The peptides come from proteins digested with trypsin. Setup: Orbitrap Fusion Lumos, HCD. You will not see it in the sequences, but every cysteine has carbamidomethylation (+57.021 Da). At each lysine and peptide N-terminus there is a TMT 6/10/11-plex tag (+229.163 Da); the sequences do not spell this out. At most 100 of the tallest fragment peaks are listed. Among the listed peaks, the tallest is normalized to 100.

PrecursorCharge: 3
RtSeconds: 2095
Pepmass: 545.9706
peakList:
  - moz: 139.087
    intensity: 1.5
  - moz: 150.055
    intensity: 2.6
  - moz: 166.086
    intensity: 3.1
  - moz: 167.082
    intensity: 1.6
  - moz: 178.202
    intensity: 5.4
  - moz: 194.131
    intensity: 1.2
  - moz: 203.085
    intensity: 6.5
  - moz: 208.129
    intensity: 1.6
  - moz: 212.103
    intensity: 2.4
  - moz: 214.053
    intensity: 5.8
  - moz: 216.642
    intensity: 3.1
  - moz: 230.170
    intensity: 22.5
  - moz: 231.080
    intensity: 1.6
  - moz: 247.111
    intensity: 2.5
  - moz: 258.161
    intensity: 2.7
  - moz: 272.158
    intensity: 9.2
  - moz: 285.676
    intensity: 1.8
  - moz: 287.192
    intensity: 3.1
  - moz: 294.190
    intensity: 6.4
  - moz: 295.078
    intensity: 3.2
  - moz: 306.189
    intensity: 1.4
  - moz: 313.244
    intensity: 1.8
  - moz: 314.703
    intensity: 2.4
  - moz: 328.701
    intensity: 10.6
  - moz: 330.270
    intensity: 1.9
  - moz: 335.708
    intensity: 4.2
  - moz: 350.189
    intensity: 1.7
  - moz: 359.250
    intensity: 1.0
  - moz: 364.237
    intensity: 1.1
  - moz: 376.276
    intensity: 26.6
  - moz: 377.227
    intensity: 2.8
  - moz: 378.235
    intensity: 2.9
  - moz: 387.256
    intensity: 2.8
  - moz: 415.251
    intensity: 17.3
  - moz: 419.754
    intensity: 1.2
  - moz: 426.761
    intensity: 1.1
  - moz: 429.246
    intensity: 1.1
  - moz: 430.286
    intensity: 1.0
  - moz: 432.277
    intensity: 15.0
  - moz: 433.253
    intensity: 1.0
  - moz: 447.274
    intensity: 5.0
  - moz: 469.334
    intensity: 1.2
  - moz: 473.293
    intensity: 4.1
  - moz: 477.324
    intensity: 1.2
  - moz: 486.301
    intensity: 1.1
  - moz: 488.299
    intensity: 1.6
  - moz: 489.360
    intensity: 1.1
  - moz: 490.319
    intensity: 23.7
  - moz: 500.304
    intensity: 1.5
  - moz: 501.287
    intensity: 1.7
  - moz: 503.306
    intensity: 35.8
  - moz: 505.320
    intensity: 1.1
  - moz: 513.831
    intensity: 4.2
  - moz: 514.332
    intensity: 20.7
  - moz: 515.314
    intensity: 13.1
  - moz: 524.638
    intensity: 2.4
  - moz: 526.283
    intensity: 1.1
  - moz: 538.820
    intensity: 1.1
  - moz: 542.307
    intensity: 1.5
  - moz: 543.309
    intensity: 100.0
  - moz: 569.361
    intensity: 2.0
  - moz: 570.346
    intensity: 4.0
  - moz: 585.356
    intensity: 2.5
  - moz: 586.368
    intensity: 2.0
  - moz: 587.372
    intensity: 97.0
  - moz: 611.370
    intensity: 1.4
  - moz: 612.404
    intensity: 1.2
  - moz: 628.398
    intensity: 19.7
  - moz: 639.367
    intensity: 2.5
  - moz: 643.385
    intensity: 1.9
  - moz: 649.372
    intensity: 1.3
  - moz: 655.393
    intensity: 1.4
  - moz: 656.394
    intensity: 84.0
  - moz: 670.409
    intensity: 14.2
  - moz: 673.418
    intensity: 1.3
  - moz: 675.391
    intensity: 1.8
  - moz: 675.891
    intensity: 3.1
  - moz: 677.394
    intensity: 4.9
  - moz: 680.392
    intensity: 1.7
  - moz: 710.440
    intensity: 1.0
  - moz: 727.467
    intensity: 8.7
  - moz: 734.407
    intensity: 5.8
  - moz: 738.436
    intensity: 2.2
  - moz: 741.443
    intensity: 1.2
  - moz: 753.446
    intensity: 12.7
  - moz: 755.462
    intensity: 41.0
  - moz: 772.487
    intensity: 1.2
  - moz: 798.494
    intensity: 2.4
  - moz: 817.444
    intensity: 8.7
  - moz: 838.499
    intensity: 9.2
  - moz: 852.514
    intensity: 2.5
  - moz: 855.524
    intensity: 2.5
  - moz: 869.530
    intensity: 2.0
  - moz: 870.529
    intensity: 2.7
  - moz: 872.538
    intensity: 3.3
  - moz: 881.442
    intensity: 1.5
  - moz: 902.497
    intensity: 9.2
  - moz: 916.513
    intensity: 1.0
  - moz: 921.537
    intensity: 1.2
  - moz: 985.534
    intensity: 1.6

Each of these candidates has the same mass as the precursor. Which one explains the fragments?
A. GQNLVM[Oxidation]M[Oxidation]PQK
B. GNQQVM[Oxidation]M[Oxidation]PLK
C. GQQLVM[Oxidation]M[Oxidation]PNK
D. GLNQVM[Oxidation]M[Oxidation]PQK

Chosen: C (GQQLVM[Oxidation]M[Oxidation]PNK).

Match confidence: 0.99
Fragment matches:
376.276: y1 +K
490.319: y2 +N
587.372: y3 +P
294.190: y3++
734.407: y4 +M[Oxidation]
881.442: y5 +M[Oxidation]
287.192: b1 +G
415.251: b2 +Q
543.309: b3 +Q
656.394: b4 +L
755.462: b5 +V
902.497: b6 +M[Oxidation]
359.250: y1-NH3
473.293: y2-NH3
569.361: y3-H2O
570.346: y3-NH3
285.676: y3-NH3++
670.409: y4-CH4SO
817.444: y5-CH4SO
916.513: y6-CH4SO
526.283: b3-NH3
639.367: b4-NH3
738.436: b5-NH3
838.499: b6-CH4SO
985.534: b7-CH4SO
387.256: a2
515.314: a3
628.398: a4
727.467: a5
524.638: p-CH4SO+++
212.103: int(PN)
247.111: int(VM[Oxidation])
295.078: int(M[Oxidation]M[Oxidation])
230.170: tag ion